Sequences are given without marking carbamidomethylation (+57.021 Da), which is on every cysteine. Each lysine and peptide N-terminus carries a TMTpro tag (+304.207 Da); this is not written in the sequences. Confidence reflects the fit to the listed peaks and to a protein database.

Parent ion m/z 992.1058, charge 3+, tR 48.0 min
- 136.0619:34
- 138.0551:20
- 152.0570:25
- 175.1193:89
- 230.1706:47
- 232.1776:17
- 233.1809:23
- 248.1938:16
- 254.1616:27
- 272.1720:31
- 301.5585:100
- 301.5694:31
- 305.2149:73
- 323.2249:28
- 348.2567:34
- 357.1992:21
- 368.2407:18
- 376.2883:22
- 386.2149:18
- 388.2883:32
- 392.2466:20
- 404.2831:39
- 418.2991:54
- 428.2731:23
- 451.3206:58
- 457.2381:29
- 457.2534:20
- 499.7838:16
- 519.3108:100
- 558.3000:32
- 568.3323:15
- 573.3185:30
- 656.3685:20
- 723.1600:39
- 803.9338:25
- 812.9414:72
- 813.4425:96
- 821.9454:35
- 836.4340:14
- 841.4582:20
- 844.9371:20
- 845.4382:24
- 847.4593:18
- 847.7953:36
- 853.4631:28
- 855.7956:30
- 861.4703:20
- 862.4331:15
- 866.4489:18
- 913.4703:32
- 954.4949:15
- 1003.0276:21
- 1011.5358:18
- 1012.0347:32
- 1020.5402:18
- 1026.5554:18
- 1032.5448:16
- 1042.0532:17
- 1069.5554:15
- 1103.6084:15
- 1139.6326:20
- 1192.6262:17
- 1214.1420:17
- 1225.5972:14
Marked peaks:
y1: 175.1193
y3: 428.2731
b1: 404.2831
b2: 519.3108
b3: 656.3685
b4^2: 357.1992
b6: 913.4703
b6^2: 457.2381
b7: 1026.5554
b8: 1139.6326
y5-98: 568.3323
a1: 376.2883
whole tag: 305.2149
Best hit: VDHGAEIITQS(ph)PS(ph)RS(ph)SVAS(ph)PRR [15%]; or VDHGAEIIT(ph)QS(ph)PS(ph)RSSVAS(ph)PRR [15%]; or VDHGAEIITQS(ph)PS(ph)RSS(ph)VAS(ph)PRR [10%]; or VDHGAEIITQS(ph)PSRS(ph)S(ph)VAS(ph)PRR [10%]
Measured neutral mass: 2973.296 Da

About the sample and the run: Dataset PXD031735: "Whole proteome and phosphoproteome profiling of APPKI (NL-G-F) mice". Species: Mus musculus. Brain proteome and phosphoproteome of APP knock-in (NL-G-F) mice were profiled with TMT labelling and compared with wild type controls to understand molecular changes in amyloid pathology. Experimental condition: material: brain. The peptides come from proteins digested with trypsin. How were the spectra acquired? On Q Exactive HF, using HCD.